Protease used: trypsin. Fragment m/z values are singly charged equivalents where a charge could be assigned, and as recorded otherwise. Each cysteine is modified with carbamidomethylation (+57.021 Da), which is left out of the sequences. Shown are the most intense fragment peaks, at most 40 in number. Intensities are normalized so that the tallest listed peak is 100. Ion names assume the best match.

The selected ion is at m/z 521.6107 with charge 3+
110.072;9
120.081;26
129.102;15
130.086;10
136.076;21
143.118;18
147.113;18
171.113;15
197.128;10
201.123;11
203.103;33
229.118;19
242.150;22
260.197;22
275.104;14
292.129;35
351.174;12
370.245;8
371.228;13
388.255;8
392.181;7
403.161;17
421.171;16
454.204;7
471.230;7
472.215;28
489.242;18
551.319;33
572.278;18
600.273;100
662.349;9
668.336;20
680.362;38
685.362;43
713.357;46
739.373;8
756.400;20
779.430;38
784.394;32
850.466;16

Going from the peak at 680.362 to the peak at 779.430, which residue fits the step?
Gap of 99.068 observed, consistent with residue mass 99.068 for valine (V).

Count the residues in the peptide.
Number of residues: 13.

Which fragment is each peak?
600.273 b5 | 713.357 b6 | 685.362 a6 | 779.430 y6 | 680.362 y5 | 292.129 b5-NH3 2+ | 551.319 y4 | 784.394 b7 | 472.215 b4 | 242.150 QL internal | 260.197 y2 | 136.076 Y immonium | 756.400 a7 | 229.118 VE internal | 143.118 AV-CO internal | 147.113 y1 | 572.278 a5 | 403.161 EYQ-H2O internal | 850.466 y7 | 421.171 EYQ internal | 171.113 AV internal | 129.102 y1-H2O | 371.228 y3-NH3 | 201.123 VE-CO internal | 130.086 y1-NH3 | 662.349 y5-H2O | 388.255 y3 | 370.245 y3-H2O | 392.181 VEY internal | 471.230 RGEQ internal | 454.204 b4-H2O

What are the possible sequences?
ERGEQLAVEYQIK (0.99)

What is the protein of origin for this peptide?
Ras-related protein Rab-8A (LOC118275344, A0A2H1V4E6, Spodoptera frugiperda), residues 134 to 146; it is shared, with other genes numbering 1.

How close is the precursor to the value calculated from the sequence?
Calculation gives m/z 521.6106, hence an error of +0.2 ppm.